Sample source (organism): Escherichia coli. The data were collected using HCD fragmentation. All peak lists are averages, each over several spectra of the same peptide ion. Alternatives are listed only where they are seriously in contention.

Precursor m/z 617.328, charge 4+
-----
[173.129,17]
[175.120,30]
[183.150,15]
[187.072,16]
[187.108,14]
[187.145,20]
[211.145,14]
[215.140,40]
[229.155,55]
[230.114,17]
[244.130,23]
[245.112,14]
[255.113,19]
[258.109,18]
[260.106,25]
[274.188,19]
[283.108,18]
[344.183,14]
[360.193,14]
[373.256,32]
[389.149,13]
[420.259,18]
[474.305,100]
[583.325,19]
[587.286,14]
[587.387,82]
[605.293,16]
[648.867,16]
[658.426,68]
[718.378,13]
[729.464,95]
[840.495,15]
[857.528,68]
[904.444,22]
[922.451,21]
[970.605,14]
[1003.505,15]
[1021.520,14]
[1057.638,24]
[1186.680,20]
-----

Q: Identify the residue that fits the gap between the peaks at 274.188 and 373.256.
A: Subtraction gives 99.068, which matches the residue mass of valine (V) (99.068).

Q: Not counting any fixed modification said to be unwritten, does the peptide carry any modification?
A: No, none to report.

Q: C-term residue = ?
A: R (arginine).

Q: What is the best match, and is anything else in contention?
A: LTYTGSLGEVMQESIQAALTVVR
Confidence: confident, 99%

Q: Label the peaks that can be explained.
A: 175.120 = y1, 187.072 = GE internal, 187.145 = a2, 215.140 = b2, 230.114 = QE-CO internal, 258.109 = QE internal, 260.106 = MQ internal, 274.188 = y2, 360.193 = b3-H2O, 373.256 = y3, 389.149 = MQE internal, 420.259 = y8-H2O++, 474.305 = y4, 587.387 = y5, 605.293 = b6-H2O, 648.867 = y12-H2O++, 658.426 = y6, 718.378 = b7-H2O, 729.464 = y7, 840.495 = y8-NH3, 857.528 = y8, 904.444 = b9-H2O, 922.451 = b9, 970.605 = y9, 1003.505 = b10-H2O, 1021.520 = b10, 1057.638 = y10, 1186.680 = y11

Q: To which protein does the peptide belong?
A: Lon protease (lon, P0A9M0), residues 624 to 646.

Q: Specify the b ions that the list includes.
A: b2, b9 and b10.